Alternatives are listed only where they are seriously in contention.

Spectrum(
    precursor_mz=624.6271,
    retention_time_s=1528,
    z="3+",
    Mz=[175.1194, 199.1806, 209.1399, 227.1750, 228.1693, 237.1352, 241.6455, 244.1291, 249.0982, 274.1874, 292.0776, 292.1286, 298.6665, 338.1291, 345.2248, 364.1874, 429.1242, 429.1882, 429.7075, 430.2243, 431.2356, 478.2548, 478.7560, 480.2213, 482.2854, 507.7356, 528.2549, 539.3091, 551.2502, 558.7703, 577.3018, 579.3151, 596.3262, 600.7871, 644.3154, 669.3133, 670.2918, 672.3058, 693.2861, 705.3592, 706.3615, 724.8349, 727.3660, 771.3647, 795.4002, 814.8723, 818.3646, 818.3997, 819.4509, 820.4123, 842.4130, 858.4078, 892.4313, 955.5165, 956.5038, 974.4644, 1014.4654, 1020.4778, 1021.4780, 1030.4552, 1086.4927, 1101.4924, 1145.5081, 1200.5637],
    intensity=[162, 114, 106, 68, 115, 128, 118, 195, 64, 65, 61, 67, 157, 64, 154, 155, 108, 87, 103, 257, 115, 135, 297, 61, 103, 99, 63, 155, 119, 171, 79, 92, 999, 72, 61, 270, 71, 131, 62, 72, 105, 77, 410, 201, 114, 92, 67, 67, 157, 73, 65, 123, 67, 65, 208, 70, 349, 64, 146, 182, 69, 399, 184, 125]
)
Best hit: SGVYQHVAGDMMGGHAVR
Certainty: secure, 99%
PTMs: none | Elemental formula: C78H122N26O24S2 | Theoretical neutral mass: 1870.8567 Da | Share of listed intensity explained: 62% | Bonds covered: 13 of 17 | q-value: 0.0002 | Neutral mass: 1870.859 Da | Order not fixed by the main ion series: S1-V3, Y4-Q5, G9-D10
Annotated peaks:
ion	m/z
y(1)	175.1194
internal-HV-CO	209.1399
internal-HV	237.1352
y(4)++	241.6455
b(3)	244.1291
y(2)	274.1874
internal-YQ	292.1286
y(6)++	298.6665
y(3)	345.2248
y(7)++	364.1874
internal-YQH	429.1882
y(8)++	429.7075
y(4)	482.2854
b(10)++	507.7356
internal-VYQH	528.2549
y(5)	539.3091
y(11)++	551.2502
y(6)	596.3262
y(12)++	600.7871
a(6)	644.3154
y(13)++	669.3133
b(6)	672.3058
y(14)-NH3++	724.8349
y(7)	727.3660
y(15)++	814.8723
b(8)	842.4130
y(8)	858.4078
b(10)	1014.4654
y(10)	1030.4552
y(11)	1101.4924
b(11)	1145.5081
y(12)	1200.5637

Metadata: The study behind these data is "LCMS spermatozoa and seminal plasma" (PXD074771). The sample was taken from Equus caballus. Paired proteomic comparison of seminal plasma and spermatozoa fractions obtained from the same ejaculates of adult stallions. The aim is to compare abundance-based functional specialization between the two semen compartments. Sample conditions: material: seminal plasma. Digestion protease: trypsin. Instrument and fragmentation method: Q Exactive HF, HCD.